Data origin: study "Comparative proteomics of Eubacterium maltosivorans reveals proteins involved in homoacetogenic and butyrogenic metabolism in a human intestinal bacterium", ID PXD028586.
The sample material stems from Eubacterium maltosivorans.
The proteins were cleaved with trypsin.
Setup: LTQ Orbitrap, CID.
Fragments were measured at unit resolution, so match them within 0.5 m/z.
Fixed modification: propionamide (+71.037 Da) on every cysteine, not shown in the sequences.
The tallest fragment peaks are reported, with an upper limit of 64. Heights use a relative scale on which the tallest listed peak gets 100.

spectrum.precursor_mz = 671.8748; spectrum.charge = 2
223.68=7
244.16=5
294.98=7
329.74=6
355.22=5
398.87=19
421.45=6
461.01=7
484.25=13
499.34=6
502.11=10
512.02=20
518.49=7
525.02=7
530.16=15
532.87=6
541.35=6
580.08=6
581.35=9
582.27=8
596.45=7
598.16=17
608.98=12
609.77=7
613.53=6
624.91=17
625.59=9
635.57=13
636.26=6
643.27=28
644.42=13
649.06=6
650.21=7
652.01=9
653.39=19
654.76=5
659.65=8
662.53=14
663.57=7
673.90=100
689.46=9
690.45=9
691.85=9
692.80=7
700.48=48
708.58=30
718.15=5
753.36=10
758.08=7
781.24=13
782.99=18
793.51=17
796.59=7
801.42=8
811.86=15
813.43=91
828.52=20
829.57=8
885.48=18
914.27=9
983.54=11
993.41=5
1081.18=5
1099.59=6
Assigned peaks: 244.16 y2 | 700.48 y7 | 813.43 y8 | 983.54 y10 | 530.16 b5 | 643.27 b6 | 801.42 b8 | 1099.59 b11 | 644.42 b6 13C
Candidates:
1) EMVGILSAINAPK (prob. 99%)
Elemental formula: C59H103N15O18S
Monoisotopic mass: 1341.7326 Da
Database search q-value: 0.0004
Protein's organism: Eubacterium maltosivorans
Neutral mass: 1341.735 Da
Order not shown by the fragments: E1-V3, G4-I5, S7-A8, I9-A11, P12-K13